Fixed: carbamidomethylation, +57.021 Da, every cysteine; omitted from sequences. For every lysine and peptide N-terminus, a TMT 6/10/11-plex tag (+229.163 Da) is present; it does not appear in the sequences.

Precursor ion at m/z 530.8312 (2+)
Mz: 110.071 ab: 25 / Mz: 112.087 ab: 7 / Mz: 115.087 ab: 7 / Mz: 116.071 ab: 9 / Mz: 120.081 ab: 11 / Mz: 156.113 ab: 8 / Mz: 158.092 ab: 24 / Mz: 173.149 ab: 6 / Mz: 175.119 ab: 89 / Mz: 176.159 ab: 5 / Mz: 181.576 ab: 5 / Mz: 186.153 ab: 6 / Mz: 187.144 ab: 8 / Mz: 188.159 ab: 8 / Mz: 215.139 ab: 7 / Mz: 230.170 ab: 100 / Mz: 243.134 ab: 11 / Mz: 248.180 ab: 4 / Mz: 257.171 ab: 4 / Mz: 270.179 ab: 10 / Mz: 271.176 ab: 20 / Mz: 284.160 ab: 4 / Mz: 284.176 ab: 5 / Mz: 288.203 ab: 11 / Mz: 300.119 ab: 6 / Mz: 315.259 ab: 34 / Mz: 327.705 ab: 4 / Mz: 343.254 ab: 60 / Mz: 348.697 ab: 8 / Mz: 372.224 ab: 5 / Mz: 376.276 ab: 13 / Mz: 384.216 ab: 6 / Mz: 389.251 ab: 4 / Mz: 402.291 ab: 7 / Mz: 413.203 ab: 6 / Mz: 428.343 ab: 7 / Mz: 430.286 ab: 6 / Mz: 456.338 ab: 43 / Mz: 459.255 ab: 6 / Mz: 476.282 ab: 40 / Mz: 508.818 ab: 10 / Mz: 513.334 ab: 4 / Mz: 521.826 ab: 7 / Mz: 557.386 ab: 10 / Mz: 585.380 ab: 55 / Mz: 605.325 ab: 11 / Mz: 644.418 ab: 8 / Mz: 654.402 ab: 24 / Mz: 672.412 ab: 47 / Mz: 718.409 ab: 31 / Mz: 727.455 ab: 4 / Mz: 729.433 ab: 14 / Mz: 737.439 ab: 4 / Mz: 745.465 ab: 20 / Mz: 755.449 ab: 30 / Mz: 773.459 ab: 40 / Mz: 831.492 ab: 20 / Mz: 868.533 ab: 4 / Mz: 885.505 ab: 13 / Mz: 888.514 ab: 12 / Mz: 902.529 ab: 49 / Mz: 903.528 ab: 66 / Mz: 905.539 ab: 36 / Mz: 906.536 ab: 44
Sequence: LLESTLR (very high)
Chemical formula: C44[13C]4H86N11[15N]O14
Calculated monoisotopic mass: 1059.6491 Da
Intensity explained: 63%
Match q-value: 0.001
From protein: Huntingtin (Htt, P42859)
Location: 2743-2749
Observed mass: 1059.648 Da
Stretches of unproven order: none
Labelled peaks:
175.119	y1 +R
288.203	y2 +L
389.251	y3 +T
476.282	y4 +S
605.325	y5 +E
718.409	y6 +L
343.254	b1 +L
456.338	b2 +L
585.380	b3 +E
672.412	b4 +S
773.459	b5 +T
158.092	y1-NH3
271.176	y2-NH3
372.224	y3-NH3
459.255	y4-NH3
654.402	b4-H2O
755.449	b5-H2O
868.533	b6-H2O
315.259	a1
428.343	a2
557.386	a3
644.418	a4
745.465	a5
521.826	prec-H2O²⁺
187.144	internal TL-CO
215.139	internal TL
243.134	internal LE
112.087	imm R-NH3
230.170	whole tag

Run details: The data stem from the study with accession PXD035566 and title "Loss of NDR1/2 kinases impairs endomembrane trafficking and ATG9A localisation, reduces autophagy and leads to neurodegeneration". Origin (species): Mus musculus. Hippocampus lysis, trypsin digestion, TMT 10-plex labelling, pooling, C18 cleanup, sequential TiO2/Fe-NTA phosphoenrichment (flow-through for total proteome), high-pH reversed-phase fractionation; DDA on Orbitrap Eclipse with HCD MS2 or SPS MS3. Conditions of this sample: strain: C57BL/6J background; material: hippocampus; time: postnatal day 20; extract: total proteome (phospho-enrichment flow-through), high-pH reversed-phase fraction; tmt mix: 5 control and 5 Ndr1/2 double knockout hippocampi; fraction: high-pH fraction 4. Protease: trypsin. Spectra were acquired by HCD fragmentation; the instrument was Orbitrap Eclipse.